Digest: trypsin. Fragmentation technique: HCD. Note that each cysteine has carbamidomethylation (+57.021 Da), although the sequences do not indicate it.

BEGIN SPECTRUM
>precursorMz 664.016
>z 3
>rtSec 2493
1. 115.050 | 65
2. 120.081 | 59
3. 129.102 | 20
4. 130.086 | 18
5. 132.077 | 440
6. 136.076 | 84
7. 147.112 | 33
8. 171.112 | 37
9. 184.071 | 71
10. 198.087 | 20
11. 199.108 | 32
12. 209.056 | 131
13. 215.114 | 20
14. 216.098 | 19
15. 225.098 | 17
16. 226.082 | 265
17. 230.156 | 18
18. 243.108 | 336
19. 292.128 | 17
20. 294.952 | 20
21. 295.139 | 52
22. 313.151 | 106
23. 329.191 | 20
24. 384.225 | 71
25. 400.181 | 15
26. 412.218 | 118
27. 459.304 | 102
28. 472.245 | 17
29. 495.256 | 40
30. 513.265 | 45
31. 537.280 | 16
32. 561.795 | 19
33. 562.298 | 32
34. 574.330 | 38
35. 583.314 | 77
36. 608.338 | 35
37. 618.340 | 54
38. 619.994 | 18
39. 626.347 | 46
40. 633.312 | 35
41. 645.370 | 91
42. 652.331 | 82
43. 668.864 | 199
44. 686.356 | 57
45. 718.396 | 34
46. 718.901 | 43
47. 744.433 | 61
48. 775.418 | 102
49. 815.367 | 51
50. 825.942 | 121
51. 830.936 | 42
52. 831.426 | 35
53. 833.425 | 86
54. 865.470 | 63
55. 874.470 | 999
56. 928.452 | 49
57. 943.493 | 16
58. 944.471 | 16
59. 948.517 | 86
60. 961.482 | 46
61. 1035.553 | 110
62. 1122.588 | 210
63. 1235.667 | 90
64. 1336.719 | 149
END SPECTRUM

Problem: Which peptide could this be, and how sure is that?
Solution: NQPTNVTLSSGFVADRGVK
ID confidence: 0.99
Not ruled out: none found

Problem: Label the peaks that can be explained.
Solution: imm. F = 120.081, y1-H2O = 129.102, y1-NH3 = 130.086, y1 = 147.112, int. VA = 171.112, int. TN-H2O = 198.087, int. PT = 199.108, a2 = 215.114, int. TN = 216.098, b2-H2O = 225.098, b2-NH3 = 226.082, y4 2+ = 230.156, b2 = 243.108, int. SGF = 292.128, int. PTN-H2O = 295.139, int. PTN = 313.151, int. PTNV = 412.218, y4 = 459.304, int. PTNVT = 513.265, y11 2+ = 561.795, y5 = 574.330, y17 3+ = 583.314, y12 2+ = 618.340, int. PTNVTL = 626.347, y6 = 645.370, y13 2+ = 668.864, y14 2+ = 718.396, y14 2+ M+1 = 718.901, y7 = 744.433, y15 2+ = 775.418, y16 2+ = 825.942, y17-H2O 2+ = 865.470, y17 2+ = 874.470, y9 = 948.517, y10 = 1035.553, y11 = 1122.588, y12 = 1235.667, y13 = 1336.719